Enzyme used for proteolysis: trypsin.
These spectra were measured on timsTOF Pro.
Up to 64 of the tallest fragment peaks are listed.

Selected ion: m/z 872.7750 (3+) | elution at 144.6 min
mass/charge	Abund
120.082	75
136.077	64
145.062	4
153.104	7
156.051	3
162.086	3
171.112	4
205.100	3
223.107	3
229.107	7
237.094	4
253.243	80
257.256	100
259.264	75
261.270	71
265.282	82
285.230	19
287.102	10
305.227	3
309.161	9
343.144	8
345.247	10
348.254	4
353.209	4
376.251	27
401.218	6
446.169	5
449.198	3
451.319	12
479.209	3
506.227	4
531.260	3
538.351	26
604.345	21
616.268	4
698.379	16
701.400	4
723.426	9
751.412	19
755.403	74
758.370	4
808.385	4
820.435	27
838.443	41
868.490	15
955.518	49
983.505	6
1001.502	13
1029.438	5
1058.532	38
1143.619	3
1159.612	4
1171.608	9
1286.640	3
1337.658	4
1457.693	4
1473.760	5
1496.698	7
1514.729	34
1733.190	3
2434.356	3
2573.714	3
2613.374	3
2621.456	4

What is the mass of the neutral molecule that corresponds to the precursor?
The value is 2615.303 Da, the product of (m/z − 1.00728) and 3.

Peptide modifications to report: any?
Yes. Modification entry: a TMTpro tag on the N-terminus, carbamidomethylation on C17 and a TMTpro tag on K19.

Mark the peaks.
120.082 -> F immonium; 136.077 -> Y immonium; 171.112 -> internal-GI; 348.254 -> a1; 376.251 -> b1; 451.319 -> y1; 538.351 -> y2; 604.345 -> b3; 698.379 -> y3; 751.412 -> b4; 755.403 -> y4; 820.435 -> b5-18; 838.443 -> b5; 868.490 -> y5; 955.518 -> y6; 983.505 -> b6-18; 1001.502 -> b6; 1058.532 -> b7; 1143.619 -> a8; 1159.612 -> y8; 1171.608 -> b8; 1286.640 -> b9; 1457.693 -> b11; 1496.698 -> b12-18; 1514.729 -> b12

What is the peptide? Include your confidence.
[TMTpro]-APMFSYGIDGNGFSLGC[Carbamidomethyl]SK[TMTpro]
Confidence in the match: 99%
Other possibilities: -